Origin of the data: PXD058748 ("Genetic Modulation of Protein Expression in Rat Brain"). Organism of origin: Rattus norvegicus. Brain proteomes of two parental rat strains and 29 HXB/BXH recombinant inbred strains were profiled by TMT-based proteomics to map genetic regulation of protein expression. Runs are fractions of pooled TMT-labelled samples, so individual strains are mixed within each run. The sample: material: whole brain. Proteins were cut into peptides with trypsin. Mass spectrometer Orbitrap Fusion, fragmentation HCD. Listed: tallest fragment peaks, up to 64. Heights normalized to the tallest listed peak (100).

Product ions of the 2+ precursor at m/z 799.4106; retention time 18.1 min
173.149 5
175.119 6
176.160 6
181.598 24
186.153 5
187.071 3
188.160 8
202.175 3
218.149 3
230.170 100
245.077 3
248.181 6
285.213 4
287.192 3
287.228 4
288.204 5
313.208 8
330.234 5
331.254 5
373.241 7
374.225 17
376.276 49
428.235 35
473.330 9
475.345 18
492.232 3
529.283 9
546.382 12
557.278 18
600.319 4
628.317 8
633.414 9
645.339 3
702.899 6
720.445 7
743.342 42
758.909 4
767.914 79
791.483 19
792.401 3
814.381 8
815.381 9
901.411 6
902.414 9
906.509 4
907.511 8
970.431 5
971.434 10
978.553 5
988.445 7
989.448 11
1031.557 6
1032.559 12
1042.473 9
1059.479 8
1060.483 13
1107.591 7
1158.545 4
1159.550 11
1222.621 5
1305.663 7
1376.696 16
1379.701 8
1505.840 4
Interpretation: [TMT6plex]-M[Oxidation]DEADASSAVK[TMT6plex], almost certain
Molecular formula: C60[13C]8H114N14[15N]2O25S | Calculated monoisotopic mass: 1596.8071 Da | Matched intensity: 47% | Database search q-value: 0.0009 | Source protein: TAR DNA-binding protein 43 (Tardbp, A0A8I6GLU8) | Protein positions: 85-95
Assigned peaks: intact tag 230.170; y_1 376.276; b_2-64 428.235; y_2 475.345; b_2 492.232; y_3 546.382; b_3-64 557.278; b_4-64 628.317; y_4 633.414; y_5 720.445; b_5-64 743.342; y_6 791.483; b_6-64 814.381; b_7-64 901.411; y_7 906.509; b_8-64 988.445; b_9-64 1059.479; b_10-64 1158.545